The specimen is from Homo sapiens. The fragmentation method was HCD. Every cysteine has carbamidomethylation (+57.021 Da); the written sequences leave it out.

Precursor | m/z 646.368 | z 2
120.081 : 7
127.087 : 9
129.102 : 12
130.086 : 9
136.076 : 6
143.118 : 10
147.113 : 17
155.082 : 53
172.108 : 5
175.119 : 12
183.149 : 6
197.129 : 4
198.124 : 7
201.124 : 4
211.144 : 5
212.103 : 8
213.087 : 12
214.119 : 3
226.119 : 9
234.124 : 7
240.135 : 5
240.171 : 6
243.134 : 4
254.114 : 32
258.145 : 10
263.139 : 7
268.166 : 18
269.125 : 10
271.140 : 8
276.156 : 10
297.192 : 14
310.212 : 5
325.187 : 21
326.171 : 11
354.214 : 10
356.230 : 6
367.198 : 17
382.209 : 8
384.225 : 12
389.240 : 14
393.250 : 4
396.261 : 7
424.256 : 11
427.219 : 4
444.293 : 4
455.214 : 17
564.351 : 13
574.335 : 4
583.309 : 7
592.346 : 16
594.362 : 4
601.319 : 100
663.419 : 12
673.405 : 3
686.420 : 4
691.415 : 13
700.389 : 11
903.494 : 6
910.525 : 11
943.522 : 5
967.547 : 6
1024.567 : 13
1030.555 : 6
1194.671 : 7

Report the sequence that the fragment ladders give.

A precursor at m/z 646.368 with charge 2+ means a neutral mass of 1290.721 Da.

y series | from C-terminus | start H2O + H+ (19.018):
y1 147.113: +128.095 = K
y2 276.156: +129.043 = E
y3 389.240: +113.084 = L/I
y5 601.319: +212.079 = perhaps D + P (order unknown)
y6 700.389: +99.070 = V
y8 910.525: +210.136 = perhaps L/I + P (order unknown)
y9 967.547: +57.022 = G
y10 1024.567: +57.020 = G
y12 1194.671: +170.104 = perhaps A + V, or G + L/I (order unknown)
From the final y ion to the whole peptide (MH+): 97.06 = P

The b series goes from the N-terminus, and its starting value is a proton (1.007):
b2 155.082: +154.075 = perhaps G + P (order unknown)
b3 268.166: +113.084 = L/I
b4 325.187: +57.021 = G
b5 382.209: +57.022 = G
b7 592.346: +210.137 = perhaps L/I + P (order unknown)
b8 691.415: +99.069 = V
b10 903.494: +212.079 = perhaps D + P (order unknown)
Last b -> MH+ - H2O (whole peptide): 370.22 = a gap that this step does not resolve

Across the two ladders, b 155.082 to the complement of y 1194.671: 57.02 = G

From these steps alone: PGLGG<210.137>V<212.079>LEK. Read L as L or I.

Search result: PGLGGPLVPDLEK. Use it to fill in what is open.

The gap of 210.137 is PL, calculated 210.137.
The gap of 212.079 is PD, calculated 212.080.
Whole peptide: calculated 1290.718 Da, measured 1290.721.

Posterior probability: 0.99
Fragment annotation:
  147.113 y(1)
  276.156 y(2)
  389.240 y(3)
  601.319 y(5)
  700.389 y(6)
  910.525 y(8)
  967.547 y(9)
  1024.567 y(10)
  1194.671 y(12)
  155.082 b(2)
  268.166 b(3)
  325.187 b(4)
  382.209 b(5)
  592.346 b(7)
  691.415 b(8)
  903.494 b(10)
  129.102 y(1)-18
  130.086 y(1)-17
  258.145 y(2)-18
  583.309 y(5)-18
  574.335 b(7)-18
  673.405 b(8)-18
  127.087 a(2)
  240.171 a(3)
  297.192 a(4)
  354.214 a(5)
  564.351 a(7)
  663.419 a(8)
  183.149 internal PL-28
  197.129 internal VP
  211.144 internal PL
  212.103 internal GGP
  213.087 internal PD
  243.134 internal LE
  310.212 internal PLV
  326.171 internal PDL
  455.214 internal PDLE